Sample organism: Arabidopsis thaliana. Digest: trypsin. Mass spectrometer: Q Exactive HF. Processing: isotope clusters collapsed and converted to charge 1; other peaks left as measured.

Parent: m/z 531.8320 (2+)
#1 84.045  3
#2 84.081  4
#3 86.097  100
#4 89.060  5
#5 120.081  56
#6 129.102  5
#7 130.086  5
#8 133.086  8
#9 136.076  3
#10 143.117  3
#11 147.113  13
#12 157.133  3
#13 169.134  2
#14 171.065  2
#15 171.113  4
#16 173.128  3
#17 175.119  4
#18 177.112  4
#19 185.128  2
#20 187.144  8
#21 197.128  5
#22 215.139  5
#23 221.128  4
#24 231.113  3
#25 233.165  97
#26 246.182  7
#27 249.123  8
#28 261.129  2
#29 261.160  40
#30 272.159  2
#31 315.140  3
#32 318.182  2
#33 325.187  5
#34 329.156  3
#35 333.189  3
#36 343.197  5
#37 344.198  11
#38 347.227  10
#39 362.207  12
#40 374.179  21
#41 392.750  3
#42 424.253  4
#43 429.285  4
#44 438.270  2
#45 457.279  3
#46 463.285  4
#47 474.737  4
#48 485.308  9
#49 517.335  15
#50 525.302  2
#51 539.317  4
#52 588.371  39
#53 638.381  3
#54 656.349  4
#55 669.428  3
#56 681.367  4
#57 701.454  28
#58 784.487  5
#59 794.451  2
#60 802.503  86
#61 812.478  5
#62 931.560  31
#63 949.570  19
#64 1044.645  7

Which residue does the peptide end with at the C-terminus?
K (lysine).

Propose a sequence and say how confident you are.
* IFTLAGLTVK (99%)

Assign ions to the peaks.
147.113 y(1) +K, 246.182 y(2) +V, 347.227 y(3) +T, 517.335 y(5) +GL, 588.371 y(6) +A, 701.454 y(7) +L, 802.503 y(8) +T, 949.570 y(9) +F, 261.160 b(2) +IF, 362.207 b(3) +T, 129.102 y(1)-H2O, 130.086 y(1)-NH3, 784.487 y(8)-H2O, 392.750 y(8)-H2O(2+), 931.560 y(9)-H2O, 344.198 b(3)-H2O, 457.279 b(4)-H2O, 233.165 a(2), 143.117 int. GL-CO, 157.133 int. LA-CO, 171.113 int. GL, 185.128 int. LA, 187.144 int. TL-CO, 197.128 int. TL-H2O, 215.139 int. TL, 221.128 int. FT-CO, 231.113 int. FT-H2O, 249.123 int. FT, 272.159 int. GLT, 343.197 int. TLAG, 84.081 imm K-NH3, 86.097 imm L/I, 120.081 imm F

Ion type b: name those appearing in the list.
b2 and b3.

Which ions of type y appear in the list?
y1, y2, y3, y5, y6, y7, y8 and y9.

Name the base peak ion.
Peak at m/z 86.097, assigned imm L/I: the immonium ion of leucine or isoleucine.

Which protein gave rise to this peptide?
Aspartate aminotransferase 3, chloroplastic (ASP3, P46644), residues 184 to 193 (not unique: other genes encoding it, 1).